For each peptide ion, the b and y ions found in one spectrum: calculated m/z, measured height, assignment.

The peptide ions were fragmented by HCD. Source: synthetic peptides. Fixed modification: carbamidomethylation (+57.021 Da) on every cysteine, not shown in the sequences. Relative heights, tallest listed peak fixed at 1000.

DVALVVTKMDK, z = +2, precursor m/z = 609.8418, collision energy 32
(147.113, 100) [y1]; (215.103, 700) [b2];
(262.140, 60) [y2]; (286.140, 1000) [b3];
(361.199, 20) [y6^2]; (393.180, 110) [y3];
(399.224, 330) [b4]; (410.733, 100) [y7^2];
(467.276, 110) [y8^2]; (498.292, 110) [b5];
(502.794, 300) [y9^2]; (521.275, 100) [y4];
(552.328, 40) [y10^2]; (597.361, 20) [b6];
(622.323, 280) [y5]; (721.391, 660) [y6];
(820.460, 660) [y7]; (933.544, 270) [y8];
(957.544, 10) [b9]; (1004.581, 320) [y9];
(1072.571, 30) [b10]

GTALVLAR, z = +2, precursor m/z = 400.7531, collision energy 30
(159.076, 140) [b2]; (175.119, 150) [y1];
(229.658, 30) [y4^2]; (230.114, 120) [b3];
(246.156, 130) [y2]; (343.198, 50) [b4];
(359.240, 550) [y3]; (442.266, 10) [b5];
(458.309, 1000) [y4]; (571.393, 560) [y5];
(642.430, 610) [y6]

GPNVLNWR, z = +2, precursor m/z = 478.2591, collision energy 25
(155.081, 130) [b2]; (175.119, 40) [y1];
(269.124, 190) [b3]; (361.198, 90) [y2];
(368.193, 240) [b4]; (449.748, 170) [y7^2];
(475.241, 380) [y3]; (481.277, 70) [b5];
(588.325, 1000) [y4]; (595.320, 10) [b6];
(687.394, 320) [y5]; (801.437, 410) [y6]

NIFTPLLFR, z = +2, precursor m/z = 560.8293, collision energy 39
(175.119, 250) [y1]; (228.134, 350) [b2];
(322.187, 90) [y2]; (323.208, 60) [y5^2];
(375.203, 160) [b3]; (435.271, 140) [y3];
(548.355, 90) [y4]; (645.408, 950) [y5];
(746.456, 500) [y6]; (893.524, 1000) [y7]

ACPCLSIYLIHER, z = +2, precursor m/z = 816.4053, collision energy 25
(175.119, 30) [y1]; (232.075, 100) [b2];
(304.162, 30) [y2]; (441.220, 70) [y3];
(554.305, 40) [y4]; (602.242, 20) [b5];
(652.345, 30) [y10^2]; (667.389, 40) [y5];
(700.871, 1000) [y11^2]; (780.887, 80) [y12^2];
(830.452, 90) [y6]; (943.536, 40) [y7];
(1030.568, 130) [y8]; (1143.652, 60) [y9];
(1303.683, 20) [y10]; (1400.735, 240) [y11]

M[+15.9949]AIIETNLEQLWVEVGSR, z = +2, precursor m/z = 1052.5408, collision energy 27
(219.080, 250) [b2]; (319.172, 460) [y3];
(332.164, 1000) [b3]; (418.241, 220) [y4];
(445.248, 130) [b4]; (547.283, 440) [y5];
(574.291, 230) [b5]; (646.352, 390) [y6];
(832.431, 540) [y7]; (902.465, 90) [b8];
(945.515, 280) [y8]; (1073.574, 350) [y9];
(1202.616, 370) [y10]; (1272.650, 100) [b11];
(1315.700, 130) [y11]; (1429.743, 370) [y12];
(1530.791, 520) [y13]; (1659.834, 490) [y14];
(1772.918, 480) [y15]

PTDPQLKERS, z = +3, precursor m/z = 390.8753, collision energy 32
(199.108, 40) [b2]; (262.151, 110) [y2];
(314.135, 250) [b3]; (316.690, 20) [y5^2];
(380.719, 60) [y6^2]; (391.194, 280) [y3];
(411.187, 20) [b4]; (429.246, 1000) [y7^2];
(486.759, 50) [y8^2]; (519.289, 460) [y4];
(537.283, 50) [y9^2]; (539.246, 50) [b5];
(632.373, 620) [y5]; (760.431, 260) [y6];
(857.484, 270) [y7]

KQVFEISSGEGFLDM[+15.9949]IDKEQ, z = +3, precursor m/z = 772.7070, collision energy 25
(147.076, 740) [y1]; (276.119, 117) [y2];
(356.229, 104) [b3]; (390.184, 65) [y6^2];
(404.214, 247) [y3]; (416.732, 26) [b7^2];
(447.697, 195) [y7^2]; (488.759, 26) [b9^2];
(503.298, 78) [b4]; (504.239, 299) [y8^2];
(519.241, 493) [y4]; (553.280, 104) [b10^2];
(577.774, 91) [y9^2]; (581.791, 182) [b11^2];
(606.284, 104) [y10^2]; (632.325, 468) [y5];
(655.325, 299) [b12^2]; (670.806, 26) [y11^2];
(699.316, 52) [y12^2]; (711.867, 143) [b13^2];
(742.832, 26) [y13^2]; (745.424, 455) [b6];
(769.380, 195) [b14^2]; (779.360, 208) [y6];
(786.348, 117) [y14^2]; (832.456, 156) [b7];
(842.890, 247) [y15^2]; (894.387, 714) [y7];
(899.440, 104) [b16^2]; (919.488, 78) [b8];
(956.953, 208) [b17^2]; (976.510, 91) [b9];
(1007.471, 312) [y8]; (1021.001, 143) [b18^2];
(1085.522, 1000) [b19^2]; (1105.552, 195) [b10];
(1154.540, 52) [y9]; (1162.574, 273) [b11];
(1211.561, 78) [y10]; (1309.642, 195) [b12];
(1422.726, 39) [b13]